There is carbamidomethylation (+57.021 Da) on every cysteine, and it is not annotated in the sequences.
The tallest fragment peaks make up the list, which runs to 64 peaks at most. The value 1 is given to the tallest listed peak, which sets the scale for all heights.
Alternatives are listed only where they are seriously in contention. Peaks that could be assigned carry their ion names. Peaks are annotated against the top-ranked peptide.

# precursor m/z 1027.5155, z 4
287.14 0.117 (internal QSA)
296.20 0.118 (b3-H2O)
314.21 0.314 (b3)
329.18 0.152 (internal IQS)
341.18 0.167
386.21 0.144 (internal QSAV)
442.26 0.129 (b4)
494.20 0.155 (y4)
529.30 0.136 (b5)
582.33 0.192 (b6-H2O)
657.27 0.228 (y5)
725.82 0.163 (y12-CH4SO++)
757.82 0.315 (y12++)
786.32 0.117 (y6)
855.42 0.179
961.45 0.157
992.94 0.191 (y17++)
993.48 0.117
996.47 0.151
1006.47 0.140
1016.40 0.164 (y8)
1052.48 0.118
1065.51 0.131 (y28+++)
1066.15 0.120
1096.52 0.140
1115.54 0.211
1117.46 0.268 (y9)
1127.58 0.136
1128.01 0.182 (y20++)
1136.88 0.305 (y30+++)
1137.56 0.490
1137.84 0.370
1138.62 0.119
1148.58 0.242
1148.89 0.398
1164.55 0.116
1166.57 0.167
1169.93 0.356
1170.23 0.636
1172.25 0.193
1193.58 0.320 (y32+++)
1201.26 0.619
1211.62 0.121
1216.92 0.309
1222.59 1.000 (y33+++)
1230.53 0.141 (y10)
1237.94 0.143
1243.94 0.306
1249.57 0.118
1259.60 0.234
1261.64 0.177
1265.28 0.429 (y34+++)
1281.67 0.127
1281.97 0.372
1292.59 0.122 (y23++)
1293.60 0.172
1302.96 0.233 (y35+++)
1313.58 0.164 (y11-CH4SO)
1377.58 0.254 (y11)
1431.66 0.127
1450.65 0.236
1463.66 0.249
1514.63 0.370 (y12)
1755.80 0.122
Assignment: SIIQSAVTLLRPEDSELAQAAQSAIHM[Oxidation]LTTEEYGM[Oxidation]DR
Estimated confidence: very likely, 90%
Formula: C173H284N48O63S2; Calculated monoisotopic mass: 4105.9936 Da; Mass error: +9.6 ppm; Explained intensity: 45%; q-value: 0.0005; Source protein: Vitellogenin A (VgA, A0A1L5LBJ0); Residues: 234-270; Measured neutral mass: 4106.033 Da; Order taken from the database: S1-I2, A6-V7, T8-L9, L10-D14, S15-L17, A18-A20, A21-I25, T30-E31, G34-R37

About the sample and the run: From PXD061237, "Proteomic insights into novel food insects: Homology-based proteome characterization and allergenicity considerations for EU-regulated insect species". Experimental condition: material: dried whole insect powder. Cleavage enzyme: trypsin. Tandem mass spectra were obtained on Q Exactive HF.